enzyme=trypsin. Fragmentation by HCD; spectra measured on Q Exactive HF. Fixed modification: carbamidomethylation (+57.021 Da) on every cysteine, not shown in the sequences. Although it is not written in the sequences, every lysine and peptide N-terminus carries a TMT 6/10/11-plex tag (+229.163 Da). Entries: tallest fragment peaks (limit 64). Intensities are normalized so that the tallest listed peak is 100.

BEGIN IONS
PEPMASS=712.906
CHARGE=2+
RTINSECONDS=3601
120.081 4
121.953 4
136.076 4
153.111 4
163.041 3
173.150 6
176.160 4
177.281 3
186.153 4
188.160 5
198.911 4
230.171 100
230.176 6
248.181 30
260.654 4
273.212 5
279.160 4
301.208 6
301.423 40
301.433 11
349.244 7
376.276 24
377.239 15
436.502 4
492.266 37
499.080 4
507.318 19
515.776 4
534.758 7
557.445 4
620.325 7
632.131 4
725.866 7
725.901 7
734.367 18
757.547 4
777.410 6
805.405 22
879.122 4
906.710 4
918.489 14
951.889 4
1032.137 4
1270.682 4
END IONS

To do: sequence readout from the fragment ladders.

Precursor at m/z 712.906 and 2+, hence neutral mass 1423.797 Da.

From a start of one proton (1.007), the b ions read from the N-terminal end:
b1 377.239: +376.232 = F with the terminal +229.16
b2 492.266: +115.027 = D
b3 620.325: +128.059 = Q
b4 734.367: +114.042 = N
b5 805.405: +71.038 = A
b6 918.489: +113.084 = L/I
Gap between the last b ion and the whole peptide (MH+, less water): 488.31 = a gap that fits K(+229.16) + M (order open)

Reading, N- to C-terminus: FDQNAL{488.31} (unresolved stretches are given as masses). Leu and Ile weigh the same, so both are written L.

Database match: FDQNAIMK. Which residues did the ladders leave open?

- MK(+229.16): calculated 488.298, observed 488.31
Its calculated mass is 1423.790 Da, and the precursor gives 1423.797.

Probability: 99%
Annotated peaks: {"y1 +K": 376.276, "y2 +M": 507.318, "b1 +F": 377.239, "b2 +D": 492.266, "b3 +Q": 620.325, "b4 +N": 734.367, "b5 +A": 805.405, "b6 +I": 918.489, "a1": 349.244, "a5": 777.410, "F immonium": 120.081, "cleaved tag": 230.171}